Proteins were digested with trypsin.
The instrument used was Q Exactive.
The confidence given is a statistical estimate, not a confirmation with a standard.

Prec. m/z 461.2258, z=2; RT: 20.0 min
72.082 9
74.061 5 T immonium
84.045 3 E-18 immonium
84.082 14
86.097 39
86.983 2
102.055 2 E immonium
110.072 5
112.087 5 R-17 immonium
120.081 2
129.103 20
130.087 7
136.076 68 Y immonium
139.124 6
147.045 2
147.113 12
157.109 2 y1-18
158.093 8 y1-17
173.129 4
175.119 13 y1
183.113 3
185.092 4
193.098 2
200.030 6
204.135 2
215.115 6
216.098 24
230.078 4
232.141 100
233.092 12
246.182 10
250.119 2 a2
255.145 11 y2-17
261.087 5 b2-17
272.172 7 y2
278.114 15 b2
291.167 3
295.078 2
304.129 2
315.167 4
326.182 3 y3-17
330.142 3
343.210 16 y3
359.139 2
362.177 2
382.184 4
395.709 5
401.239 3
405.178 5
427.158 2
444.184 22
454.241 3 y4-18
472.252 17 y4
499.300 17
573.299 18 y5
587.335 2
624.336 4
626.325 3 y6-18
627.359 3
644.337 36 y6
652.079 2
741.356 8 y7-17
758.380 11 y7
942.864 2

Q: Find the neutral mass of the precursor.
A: 920.437 Da, i.e. (m/z − 1.00728) × 2.

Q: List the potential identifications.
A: YNATEAPR (prob. 0.99)

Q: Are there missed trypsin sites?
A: No.